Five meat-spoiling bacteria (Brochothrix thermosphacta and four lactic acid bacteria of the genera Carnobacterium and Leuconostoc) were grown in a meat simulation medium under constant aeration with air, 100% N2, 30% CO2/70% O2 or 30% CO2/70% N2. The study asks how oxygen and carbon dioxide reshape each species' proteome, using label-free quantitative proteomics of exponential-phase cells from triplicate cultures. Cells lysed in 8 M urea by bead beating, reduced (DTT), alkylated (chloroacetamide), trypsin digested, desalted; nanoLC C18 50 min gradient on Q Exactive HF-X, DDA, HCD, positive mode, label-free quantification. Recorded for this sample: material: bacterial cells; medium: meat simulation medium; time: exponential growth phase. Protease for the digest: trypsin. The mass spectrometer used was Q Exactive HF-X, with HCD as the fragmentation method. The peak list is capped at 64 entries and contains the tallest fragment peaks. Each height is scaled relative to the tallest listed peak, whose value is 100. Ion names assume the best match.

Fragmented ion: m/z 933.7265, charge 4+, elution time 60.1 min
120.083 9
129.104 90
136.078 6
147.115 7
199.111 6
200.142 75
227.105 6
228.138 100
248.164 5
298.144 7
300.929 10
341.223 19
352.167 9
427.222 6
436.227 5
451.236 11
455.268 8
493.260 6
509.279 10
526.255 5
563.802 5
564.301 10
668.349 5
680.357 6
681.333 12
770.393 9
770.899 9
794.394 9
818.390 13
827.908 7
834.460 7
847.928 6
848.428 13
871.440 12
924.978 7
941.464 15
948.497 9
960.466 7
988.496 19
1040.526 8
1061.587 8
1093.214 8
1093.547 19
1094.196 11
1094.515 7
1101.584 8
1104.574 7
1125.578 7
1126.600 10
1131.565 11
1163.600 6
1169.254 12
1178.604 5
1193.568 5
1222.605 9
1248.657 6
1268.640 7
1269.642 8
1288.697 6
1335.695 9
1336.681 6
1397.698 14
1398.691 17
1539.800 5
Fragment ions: immonium F at 120.083 | a1 at 129.104 | immonium Y at 136.078 | y1 at 147.115 | internal PT at 199.111 | a2 at 200.142 | internal PE at 227.105 | b2 at 228.138 | y2 at 248.164 | internal PEA at 298.144 | b3 at 341.223 | b4 at 455.268 | y5 at 509.279 | internal PEALD at 526.255 | y13++ at 668.349 | y7 at 681.333 | y15++ at 770.393 | y15++ 13C at 770.899 | y8 at 818.390 | y16++ at 827.908 | y10 at 988.496 | b10 at 1061.587 | y31+++ at 1093.214 | y31+++ 13C at 1093.547 | y11 at 1101.584 | b21++ at 1125.578 | y12 at 1248.657 | y13 at 1335.695
Top candidate: [Carbamidomethyl]-VAINPTLTHGNLPEALDTYDGFSFIGLHGDGGFTK
Chance of being right: 0.75
Other candidates: n/a
Precursor neutral mass: 3730.877 Da